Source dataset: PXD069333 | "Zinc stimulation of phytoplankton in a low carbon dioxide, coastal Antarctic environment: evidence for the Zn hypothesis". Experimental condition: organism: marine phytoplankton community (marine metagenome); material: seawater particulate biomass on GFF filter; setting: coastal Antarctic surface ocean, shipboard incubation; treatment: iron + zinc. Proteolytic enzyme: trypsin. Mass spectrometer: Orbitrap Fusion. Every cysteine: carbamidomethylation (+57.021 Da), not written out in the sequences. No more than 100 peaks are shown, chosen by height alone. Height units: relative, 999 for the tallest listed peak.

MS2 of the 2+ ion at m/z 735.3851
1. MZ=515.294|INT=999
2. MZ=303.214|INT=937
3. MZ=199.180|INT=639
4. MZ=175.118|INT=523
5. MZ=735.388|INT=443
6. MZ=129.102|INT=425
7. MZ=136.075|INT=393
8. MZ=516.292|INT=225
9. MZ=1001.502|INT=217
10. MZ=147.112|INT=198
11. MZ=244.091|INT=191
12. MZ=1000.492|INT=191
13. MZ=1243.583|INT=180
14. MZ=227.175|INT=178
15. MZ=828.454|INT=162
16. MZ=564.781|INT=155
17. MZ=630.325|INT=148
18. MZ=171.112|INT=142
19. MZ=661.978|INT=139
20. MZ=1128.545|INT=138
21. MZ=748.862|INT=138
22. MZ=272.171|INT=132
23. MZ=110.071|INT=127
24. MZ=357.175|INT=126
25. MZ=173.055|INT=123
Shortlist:
#1 LLDGAGDVVDPDKR (prob. 99%)
Mods: none | Formula: C62H104N18O23 | Monoisotopic mass: 1468.7522 Da | Intensity explained: 68% | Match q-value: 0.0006
Fragment annotation: 173.055 = internal-DG; 175.118 = y1; 199.180 = a2; 227.175 = b2; 244.091 = internal-DGA; 303.214 = y2; 357.175 = internal-LDGA; 515.294 = y4; 564.781 = y11++; 630.325 = y5; 828.454 = y7; 1000.492 = y9; 1001.502 = y9 13C; 1128.545 = y11; 1243.583 = y12